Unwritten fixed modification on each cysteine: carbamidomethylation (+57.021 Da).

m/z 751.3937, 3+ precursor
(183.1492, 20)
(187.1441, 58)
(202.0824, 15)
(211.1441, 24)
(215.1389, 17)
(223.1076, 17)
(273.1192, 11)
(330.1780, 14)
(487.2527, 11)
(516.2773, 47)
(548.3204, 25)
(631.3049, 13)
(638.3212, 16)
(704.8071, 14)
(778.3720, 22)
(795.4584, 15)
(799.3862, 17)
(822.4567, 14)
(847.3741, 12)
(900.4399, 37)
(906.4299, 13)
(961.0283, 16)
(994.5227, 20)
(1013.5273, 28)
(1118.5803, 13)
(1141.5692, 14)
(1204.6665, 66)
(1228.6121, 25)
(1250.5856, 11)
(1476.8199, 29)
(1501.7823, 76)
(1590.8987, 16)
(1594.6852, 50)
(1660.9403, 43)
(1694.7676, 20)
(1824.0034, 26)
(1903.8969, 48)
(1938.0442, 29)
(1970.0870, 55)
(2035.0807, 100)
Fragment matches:
mz,ion
638.3212,y5
795.4584,y15^2
822.4567,y7
961.0283,y18-NH3^2
994.5227,y9
1204.6665,y11
1476.8199,y14
1660.9403,y16
1824.0034,y17
1938.0442,y18
Peptide: NAQNYAIGSKPLTAALNVYSR with an M+1 precursor
Match probability: 30%
Other possibilities: NAQN[+0.9840]YAIGSKPLTAALNVYSR (25%); NAQ[+0.9840]NYAIGSKPLTAALNVYSR (20%); N[+0.9840]AQNYAIGSKPLTAALNVYSR (10%)

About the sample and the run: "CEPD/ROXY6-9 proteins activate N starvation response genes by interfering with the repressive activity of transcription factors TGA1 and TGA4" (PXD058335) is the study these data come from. Origin (species): Arabidopsis thaliana. Cleaved with trypsin. Measurements were performed with Q Exactive HF as the instrument. Fragment m/z values are singly charged equivalents where a charge could be assigned, and as recorded otherwise.